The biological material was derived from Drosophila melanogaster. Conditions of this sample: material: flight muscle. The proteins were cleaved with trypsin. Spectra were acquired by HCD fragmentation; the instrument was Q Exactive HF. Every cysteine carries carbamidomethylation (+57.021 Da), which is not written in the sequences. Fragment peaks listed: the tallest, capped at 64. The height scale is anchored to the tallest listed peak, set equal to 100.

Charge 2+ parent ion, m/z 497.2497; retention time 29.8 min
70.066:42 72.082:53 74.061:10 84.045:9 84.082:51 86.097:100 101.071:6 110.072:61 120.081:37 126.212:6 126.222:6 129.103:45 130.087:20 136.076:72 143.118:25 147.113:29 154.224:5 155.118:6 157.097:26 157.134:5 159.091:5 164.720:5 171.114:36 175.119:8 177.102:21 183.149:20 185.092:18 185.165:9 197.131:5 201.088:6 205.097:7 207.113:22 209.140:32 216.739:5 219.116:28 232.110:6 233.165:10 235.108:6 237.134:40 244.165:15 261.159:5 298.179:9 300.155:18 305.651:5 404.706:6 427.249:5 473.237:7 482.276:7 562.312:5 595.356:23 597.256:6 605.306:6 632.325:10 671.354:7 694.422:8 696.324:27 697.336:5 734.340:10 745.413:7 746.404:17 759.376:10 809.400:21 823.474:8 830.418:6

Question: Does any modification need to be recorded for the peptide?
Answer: Yes, it is modified: oxidation on M6.

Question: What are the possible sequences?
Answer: SPIVDM[Oxidation]STK - confident

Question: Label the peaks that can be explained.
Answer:
mz,ion
70.066,imm(P)
72.082,imm(V)
74.061,imm(T)
84.082,imm(K-NH3)
86.097,imm(L/I)
129.103,y1-H2O
130.087,y1-NH3
147.113,y1
157.097,a2
185.092,b2
298.179,b3
597.256,y5
632.325,y6-CH4SO
696.324,y6
745.413,y7-CH4SO
809.400,y7
Likely interfering peptide: VAEVITHPK, 2+, precursor 497.29. Ions: b2 171.114, y2 244.165, b3 300.155, y4 482.276, y5 595.356, y6 694.422